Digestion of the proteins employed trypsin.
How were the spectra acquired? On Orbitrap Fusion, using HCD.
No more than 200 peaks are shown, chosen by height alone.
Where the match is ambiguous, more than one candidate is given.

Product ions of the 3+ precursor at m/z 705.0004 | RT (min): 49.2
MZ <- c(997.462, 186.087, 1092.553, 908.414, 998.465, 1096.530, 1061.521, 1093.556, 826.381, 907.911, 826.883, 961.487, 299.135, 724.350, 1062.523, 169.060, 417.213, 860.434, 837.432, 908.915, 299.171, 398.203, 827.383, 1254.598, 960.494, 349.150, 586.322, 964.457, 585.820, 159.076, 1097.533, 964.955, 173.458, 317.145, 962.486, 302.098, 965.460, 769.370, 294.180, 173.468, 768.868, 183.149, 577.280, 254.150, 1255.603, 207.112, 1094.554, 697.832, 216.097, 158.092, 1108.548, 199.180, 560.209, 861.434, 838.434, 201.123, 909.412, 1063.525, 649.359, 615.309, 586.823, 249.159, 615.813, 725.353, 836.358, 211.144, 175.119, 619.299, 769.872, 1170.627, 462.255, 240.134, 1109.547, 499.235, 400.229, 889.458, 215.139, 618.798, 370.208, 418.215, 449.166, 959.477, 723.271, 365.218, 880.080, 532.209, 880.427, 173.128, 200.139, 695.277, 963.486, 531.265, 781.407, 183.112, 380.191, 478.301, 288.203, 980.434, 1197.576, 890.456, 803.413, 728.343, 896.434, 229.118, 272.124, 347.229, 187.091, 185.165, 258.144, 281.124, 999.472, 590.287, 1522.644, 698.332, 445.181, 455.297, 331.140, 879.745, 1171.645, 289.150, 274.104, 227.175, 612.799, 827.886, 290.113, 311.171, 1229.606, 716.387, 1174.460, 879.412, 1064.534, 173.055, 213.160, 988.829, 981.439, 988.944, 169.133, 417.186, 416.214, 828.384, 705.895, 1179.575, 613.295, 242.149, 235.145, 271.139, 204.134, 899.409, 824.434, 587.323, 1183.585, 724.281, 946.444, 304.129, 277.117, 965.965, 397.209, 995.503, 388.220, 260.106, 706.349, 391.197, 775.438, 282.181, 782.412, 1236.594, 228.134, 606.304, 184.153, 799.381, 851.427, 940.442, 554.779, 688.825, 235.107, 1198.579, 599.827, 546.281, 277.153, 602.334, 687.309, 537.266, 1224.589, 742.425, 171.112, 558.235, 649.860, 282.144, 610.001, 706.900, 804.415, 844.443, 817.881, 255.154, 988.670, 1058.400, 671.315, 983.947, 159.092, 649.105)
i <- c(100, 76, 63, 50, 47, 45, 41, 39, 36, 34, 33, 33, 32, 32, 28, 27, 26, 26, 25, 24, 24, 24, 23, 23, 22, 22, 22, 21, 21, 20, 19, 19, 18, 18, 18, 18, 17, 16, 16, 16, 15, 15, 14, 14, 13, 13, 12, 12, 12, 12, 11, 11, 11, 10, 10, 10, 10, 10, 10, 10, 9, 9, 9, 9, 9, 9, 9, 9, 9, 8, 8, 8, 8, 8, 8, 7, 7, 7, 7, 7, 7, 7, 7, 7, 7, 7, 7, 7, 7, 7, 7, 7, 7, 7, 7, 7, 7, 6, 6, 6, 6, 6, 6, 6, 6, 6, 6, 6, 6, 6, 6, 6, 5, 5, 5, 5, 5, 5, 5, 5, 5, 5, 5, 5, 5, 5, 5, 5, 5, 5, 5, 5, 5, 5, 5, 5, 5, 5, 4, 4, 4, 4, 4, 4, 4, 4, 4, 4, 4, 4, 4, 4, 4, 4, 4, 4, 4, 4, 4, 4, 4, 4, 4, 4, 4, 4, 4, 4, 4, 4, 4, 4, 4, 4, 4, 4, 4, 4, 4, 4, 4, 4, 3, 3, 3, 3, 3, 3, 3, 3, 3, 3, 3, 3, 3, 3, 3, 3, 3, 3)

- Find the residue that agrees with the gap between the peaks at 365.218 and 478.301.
  A residue mass of 113.084, that of leucine or isoleucine (L/I), matches the observed gap of 113.083.

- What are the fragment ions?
  158.092 (a2), 169.060 (b2-NH3), 183.112 (y3²⁺), 186.087 (b2), 187.091 (b2 13C), 277.153 (y2-NH3), 282.144 (b3-NH3), 294.180 (y2), 299.171 (b3), 365.218 (y3), 391.197 (int. NLY), 445.181 (int. GSYH), 478.301 (y4), 606.304 (y11-H2O²⁺), 615.309 (y11²⁺), 615.813 (y11²⁺ 13C), 768.868 (y14²⁺), 769.370 (y14²⁺ 13C), 769.872 (y14²⁺ 13C2), 781.407 (y7), 782.412 (y7 13C), 826.381 (y15²⁺), 826.883 (y15²⁺ 13C), 827.383 (y15²⁺ 13C2), 827.886 (y15²⁺ 13C3), 879.412 (y8-NH3), 896.434 (y8), 907.911 (y16²⁺), 908.414 (y16²⁺ 13C), 908.915 (y16²⁺ 13C2), 909.412 (y16²⁺ 13C3), 964.457 (y17²⁺), 964.955 (y17²⁺ 13C), 965.460 (y17²⁺ 13C2), 965.965 (y17²⁺ 13C3), 983.947 (b18²⁺), 995.503 (y9), 1092.553 (y10), 1093.556 (y10 13C), 1094.554 (y10 13C2), 1229.606 (y11)

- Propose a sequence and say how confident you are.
    ANLYDGSYHPVDSSELAFK | confident, 99%

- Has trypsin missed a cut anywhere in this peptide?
  None were missed.

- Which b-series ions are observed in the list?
  b2, b3 and b18.